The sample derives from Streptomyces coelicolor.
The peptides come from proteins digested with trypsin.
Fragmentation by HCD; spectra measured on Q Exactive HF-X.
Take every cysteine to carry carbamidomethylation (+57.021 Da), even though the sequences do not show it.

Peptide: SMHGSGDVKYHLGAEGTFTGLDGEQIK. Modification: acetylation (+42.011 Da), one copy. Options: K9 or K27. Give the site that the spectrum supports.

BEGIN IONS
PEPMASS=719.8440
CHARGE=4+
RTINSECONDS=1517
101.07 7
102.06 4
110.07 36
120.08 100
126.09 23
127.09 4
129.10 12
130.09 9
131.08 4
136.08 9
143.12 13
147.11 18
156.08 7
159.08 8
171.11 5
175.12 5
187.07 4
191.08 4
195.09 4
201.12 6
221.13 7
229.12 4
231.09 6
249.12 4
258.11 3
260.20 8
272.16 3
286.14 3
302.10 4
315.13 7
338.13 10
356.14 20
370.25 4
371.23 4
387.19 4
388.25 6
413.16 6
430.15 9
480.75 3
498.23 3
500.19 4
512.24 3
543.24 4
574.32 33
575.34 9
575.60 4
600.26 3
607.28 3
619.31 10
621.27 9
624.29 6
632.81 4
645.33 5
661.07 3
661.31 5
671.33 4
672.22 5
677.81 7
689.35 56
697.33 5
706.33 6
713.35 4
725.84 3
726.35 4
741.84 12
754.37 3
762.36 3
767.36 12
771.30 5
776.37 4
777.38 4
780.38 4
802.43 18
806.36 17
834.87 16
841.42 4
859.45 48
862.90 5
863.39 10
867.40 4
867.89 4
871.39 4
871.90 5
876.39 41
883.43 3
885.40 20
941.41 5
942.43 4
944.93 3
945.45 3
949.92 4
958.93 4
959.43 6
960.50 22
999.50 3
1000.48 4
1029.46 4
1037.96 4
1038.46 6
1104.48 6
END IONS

The modification is assigned to K9: SMHGSGDVK(+42.01)YHLGAEGTFTGLDGEQIK. Checked against y(5) at 574.32, y(6) at 689.35 and y(8) at 859.45: K9 fits, no fit for K27.

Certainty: confident
Ions assigned:
  120.08 imm. F
  689.35 y(6)
  859.45 y(8)
  876.39 b(17)-H2O²⁺
  110.07 imm. H
  574.32 y(5)
  126.09 imm. K(ac)-NH3
  960.50 y(9)
  356.14 b(3)
  885.40 b(17)²⁺
  802.43 y(7)
  147.11 y(1)
  806.36 b(15)²⁺
  834.87 b(16)²⁺
  143.12 imm. K(ac)
  741.84 b(14)²⁺
  129.10 y(1)-H2O
  338.13 b(3)-H2O
  130.09 y(1)-NH3
  136.08 imm. Y
  430.15 internal DGEQ
  621.27 b(11)²⁺
  159.08 internal GT
  260.20 y(2)
  315.13 internal GEQ
  221.13 internal TF-CO
  677.81 b(12)²⁺
  101.07 imm. Q
  706.33 b(13)²⁺
  959.43 b(18)²⁺ iso1
  388.25 y(3)
  413.16 b(4)
  201.12 internal LD-CO
  1038.46 b(20)²⁺ iso1
  1104.48 b(10)
  771.30 b(8)
  171.11 internal LG
  941.41 b(9)
  949.92 b(18)-H2O²⁺
  958.93 b(18)²⁺
  195.09 internal HG
  249.12 internal TF
  671.33 y(6)-H2O
  302.10 internal DGE
  1029.46 b(20)-NH3²⁺
  187.07 internal EG
  387.19 internal TGLD
  371.23 y(3)-NH3
  191.08 a(2)
  131.08 internal GT-CO
  370.25 y(3)-H2O
  102.06 imm. E
  229.12 internal LD
  1037.96 b(20)²⁺
  500.19 b(5)
  480.75 y(9)²⁺
  286.14 internal GLD
  258.11 internal EQ